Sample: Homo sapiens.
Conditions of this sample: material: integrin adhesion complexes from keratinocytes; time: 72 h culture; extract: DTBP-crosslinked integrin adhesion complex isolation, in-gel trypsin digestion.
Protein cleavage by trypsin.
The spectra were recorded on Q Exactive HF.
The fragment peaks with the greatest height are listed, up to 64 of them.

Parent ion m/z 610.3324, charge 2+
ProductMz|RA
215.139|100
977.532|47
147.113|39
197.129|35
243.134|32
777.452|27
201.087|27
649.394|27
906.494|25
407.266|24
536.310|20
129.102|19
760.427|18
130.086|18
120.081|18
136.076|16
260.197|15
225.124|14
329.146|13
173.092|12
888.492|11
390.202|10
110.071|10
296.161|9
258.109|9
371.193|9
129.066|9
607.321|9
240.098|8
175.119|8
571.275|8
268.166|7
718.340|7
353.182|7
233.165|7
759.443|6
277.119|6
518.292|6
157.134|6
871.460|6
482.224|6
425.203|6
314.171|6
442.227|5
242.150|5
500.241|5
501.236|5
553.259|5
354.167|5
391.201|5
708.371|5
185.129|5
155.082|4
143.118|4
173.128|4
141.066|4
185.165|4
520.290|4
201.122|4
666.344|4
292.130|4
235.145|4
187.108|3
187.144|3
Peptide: ELAEQLEFIK
Est. probability: 0.99
Mods: none
Formula: C56H90N12O18
Matched intensity: 76%
Bond coverage: 8 of 9
Residues the ladder does not order: E1-L2
Fragment annotation:
215.139  a2
977.532  y8
147.113  y1
243.134  b2
777.452  y6
201.087  internal-AE
649.394  y5
906.494  y7
407.266  y3
536.310  y4
129.102  y1-H2O
760.427  y6-NH3
130.086  y1-NH3
120.081  imm(F)
260.197  y2
225.124  b2-H2O
329.146  internal-AEQ
173.092  internal-AE-CO
888.492  y7-H2O
390.202  internal-LEF
296.161  b3-H2O
258.109  internal-EQ
371.193  internal-EQL
240.098  internal-EQ-H2O
571.275  b5
353.182  internal-EQL-H2O
759.443  y6-H2O
277.119  internal-EF
157.134  internal-LA-CO
425.203  b4-H2O
314.171  b3
442.227  internal-LAEQ
242.150  internal-QL
553.259  b5-H2O
185.129  internal-LA
666.344  b6-H2O